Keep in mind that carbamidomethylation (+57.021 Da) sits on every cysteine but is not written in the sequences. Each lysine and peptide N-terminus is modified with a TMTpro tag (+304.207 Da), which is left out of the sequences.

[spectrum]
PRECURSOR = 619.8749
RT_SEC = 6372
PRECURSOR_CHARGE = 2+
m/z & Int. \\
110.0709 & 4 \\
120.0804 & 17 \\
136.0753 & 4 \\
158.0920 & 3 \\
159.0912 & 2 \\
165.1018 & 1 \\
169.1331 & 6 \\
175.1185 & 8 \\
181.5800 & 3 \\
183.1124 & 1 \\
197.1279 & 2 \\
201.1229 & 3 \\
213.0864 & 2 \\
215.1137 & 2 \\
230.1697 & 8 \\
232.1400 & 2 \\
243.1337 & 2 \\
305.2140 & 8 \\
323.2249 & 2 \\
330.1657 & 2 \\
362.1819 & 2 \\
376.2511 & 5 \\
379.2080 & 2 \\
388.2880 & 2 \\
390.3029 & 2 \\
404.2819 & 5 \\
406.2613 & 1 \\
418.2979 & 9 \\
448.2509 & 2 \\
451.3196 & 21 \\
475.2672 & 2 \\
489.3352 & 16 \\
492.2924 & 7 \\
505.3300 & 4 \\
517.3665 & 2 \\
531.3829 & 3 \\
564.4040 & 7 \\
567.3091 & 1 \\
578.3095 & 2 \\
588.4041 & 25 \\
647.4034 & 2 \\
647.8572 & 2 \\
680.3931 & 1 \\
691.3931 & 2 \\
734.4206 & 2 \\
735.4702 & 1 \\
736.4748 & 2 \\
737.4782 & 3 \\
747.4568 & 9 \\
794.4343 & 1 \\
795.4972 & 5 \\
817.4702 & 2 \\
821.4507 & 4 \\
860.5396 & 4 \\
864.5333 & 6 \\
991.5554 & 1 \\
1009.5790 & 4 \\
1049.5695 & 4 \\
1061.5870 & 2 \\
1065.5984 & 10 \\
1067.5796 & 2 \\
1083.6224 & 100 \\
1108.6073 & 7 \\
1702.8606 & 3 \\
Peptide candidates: {"LSLELFGR": "99%"}
PTMs: only the fixed ones
Molecular formula: C51[13C]7H96N12[15N]2O15
Precursor error: -0.2 ppm
Matched intensity: 24%
Backbone bonds with an ion: 6 of 7
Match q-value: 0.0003
Organism: Mus musculus
Residues whose order the peaks leave open: L3-E4
Marked peaks: 120.0804 [F immonium]; 747.4568 [b4]; 418.2979 [b1]; 305.2140 [intact tag]; 175.1185 [y1]; 492.2924 [y4]; 505.3300 [b2]; 860.5396 [b5]; 821.4507 [y7]; 158.0920 [y1-NH3]; 390.3029 [a1]; 362.1819 [y3-NH3]; 232.1400 [y2]; 379.2080 [y3]; 215.1137 [y2-NH3]; 330.1657 [internal SLE]; 475.2672 [y4-NH3]; 734.4206 [y6]

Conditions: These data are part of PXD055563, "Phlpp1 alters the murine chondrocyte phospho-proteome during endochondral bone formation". The sample material stems from Mus musculus. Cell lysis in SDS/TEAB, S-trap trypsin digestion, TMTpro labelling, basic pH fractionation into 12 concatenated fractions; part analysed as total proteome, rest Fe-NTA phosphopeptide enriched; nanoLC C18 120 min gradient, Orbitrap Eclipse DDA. Recorded for this sample: material: chondrocytes; extract: total protein (unenriched); fraction: 06. The protease here was trypsin.